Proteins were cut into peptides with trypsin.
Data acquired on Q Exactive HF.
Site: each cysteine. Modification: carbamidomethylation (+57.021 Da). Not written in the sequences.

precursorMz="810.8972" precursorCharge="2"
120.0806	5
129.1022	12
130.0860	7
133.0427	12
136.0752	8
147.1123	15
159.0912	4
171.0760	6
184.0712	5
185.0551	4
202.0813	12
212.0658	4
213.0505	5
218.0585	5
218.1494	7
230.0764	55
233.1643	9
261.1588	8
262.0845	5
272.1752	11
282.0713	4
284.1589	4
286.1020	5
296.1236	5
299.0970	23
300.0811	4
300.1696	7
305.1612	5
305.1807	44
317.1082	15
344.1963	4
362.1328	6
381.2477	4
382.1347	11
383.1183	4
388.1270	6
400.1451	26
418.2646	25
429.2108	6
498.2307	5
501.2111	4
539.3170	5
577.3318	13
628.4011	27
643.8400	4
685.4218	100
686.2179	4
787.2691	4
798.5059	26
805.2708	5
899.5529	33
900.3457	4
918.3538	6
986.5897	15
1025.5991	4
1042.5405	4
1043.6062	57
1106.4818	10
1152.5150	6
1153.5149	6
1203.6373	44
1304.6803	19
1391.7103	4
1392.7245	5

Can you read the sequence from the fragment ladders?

The precursor at m/z 810.8972 with charge 2+ has a neutral mass of 1619.780 Da.

y ladder, read from the C-terminal end, beginning with water plus a proton (19.018):
y1 147.1123: +128.0945 = K
y2 218.1494: +71.0371 = A
y3 305.1807: +87.0313 = S
y4 418.2646: +113.0839 = L/I
y6 628.4011: +210.1365 = tentatively L/I + P, order unknown
y7 685.4218: +57.0207 = G
y8 798.5059: +113.0841 = L/I
y9 899.5529: +101.0470 = T
y10 986.5897: +87.0368 = S
y11 1043.6062: +57.0165 = G
y12 1203.6373: +160.0311 = C(+57.02)
y13 1304.6803: +101.0430 = T
y14 1391.7103: +87.0300 = S
Gap between the last y ion and the whole peptide (MH+): 229.08 = tentatively D + N, order unknown

In the b series, reading runs from the N-terminus and begins at a proton (1.007):
b2 230.0764: +229.0691 = tentatively D + N, order unknown
b3 317.1082: +87.0318 = S

These steps get as far as <229.0691>STCGSTLG<210.1365>LSAK, leaving the gaps open. L is written for L/I.

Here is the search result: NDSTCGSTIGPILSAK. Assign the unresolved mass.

ND weighs 229.070, for the gap of 229.0691.
PI weighs 210.137, for the gap of 210.1365.
The peptide's calculated mass is 1619.782 Da.

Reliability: 0.99
Peaks accounted for:
ion	m/z
y1	147.11
y2	218.15
y3	305.18
y4	418.26
y6	628.40
y7	685.42
y8	798.51
y9	899.55
y10	986.59
y11	1043.61
y12	1203.64
y13	1304.68
y14	1391.71
b2	230.08
b3	317.11
y1-H2O	129.10
y1-NH3	130.09
y11-H2O	1025.60
y13-H2O^2+	643.84
b2-H2O	212.07
b2-NH3	213.05
b3-H2O	299.10
b3-NH3	300.08
b4-H2O	400.15
b8-H2O	805.27
b9-H2O	918.35
a2	202.08
internal CG	218.06
internal TC	262.08
internal IGPI	381.25
Imm-C(cam)	133.04
y14 isotope	1392.72